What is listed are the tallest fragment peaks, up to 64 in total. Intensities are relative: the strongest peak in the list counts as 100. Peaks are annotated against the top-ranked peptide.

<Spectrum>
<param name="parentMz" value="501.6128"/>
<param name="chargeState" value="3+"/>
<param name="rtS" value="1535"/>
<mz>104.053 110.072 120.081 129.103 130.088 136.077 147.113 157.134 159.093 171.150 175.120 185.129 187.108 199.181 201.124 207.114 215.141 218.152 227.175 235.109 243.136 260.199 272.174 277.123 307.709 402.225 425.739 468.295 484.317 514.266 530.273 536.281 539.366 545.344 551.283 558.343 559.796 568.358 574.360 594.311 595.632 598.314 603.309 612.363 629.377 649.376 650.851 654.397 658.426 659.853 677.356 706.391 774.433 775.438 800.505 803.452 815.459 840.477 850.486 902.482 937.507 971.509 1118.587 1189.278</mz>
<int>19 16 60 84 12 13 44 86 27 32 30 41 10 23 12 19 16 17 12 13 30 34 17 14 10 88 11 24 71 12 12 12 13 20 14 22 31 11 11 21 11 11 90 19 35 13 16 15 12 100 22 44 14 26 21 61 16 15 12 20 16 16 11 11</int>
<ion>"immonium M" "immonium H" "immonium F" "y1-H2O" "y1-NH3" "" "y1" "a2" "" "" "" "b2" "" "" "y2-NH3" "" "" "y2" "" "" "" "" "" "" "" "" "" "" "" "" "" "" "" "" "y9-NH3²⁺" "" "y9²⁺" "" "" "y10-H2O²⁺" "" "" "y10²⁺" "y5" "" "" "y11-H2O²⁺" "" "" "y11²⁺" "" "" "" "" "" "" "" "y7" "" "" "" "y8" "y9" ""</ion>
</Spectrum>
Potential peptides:
1. ALISFMLDRHTAK	confident
Mods: none | Molecular formula: C67H111N19O18S | Mass error: +6.0 ppm | Bond coverage: 8 of 12 | From protein: Serine--tRNA ligase (serS, A0A8S0W1T1) | Position in protein: 175-187 | Protein's organism: Acididesulfobacillus acetoxydans | Precursor neutral mass: 1501.817 Da | Stretches of unproven order: A1-L2, L7-D8, R9-T11

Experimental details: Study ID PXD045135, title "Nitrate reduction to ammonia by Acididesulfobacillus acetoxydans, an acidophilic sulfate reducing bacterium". The sample originates from Acididesulfobacillus acetoxydans. The sample: strain: DSM 29876; material: cells; medium: anoxic basal medium with glycerol and yeast extract; time: mid-exponential phase; treatment: nitrate as electron acceptor (20 mM nitrate). Enzymatic digestion was performed using trypsin. Which instrument and fragmentation? Orbitrap Exploris 480 and HCD.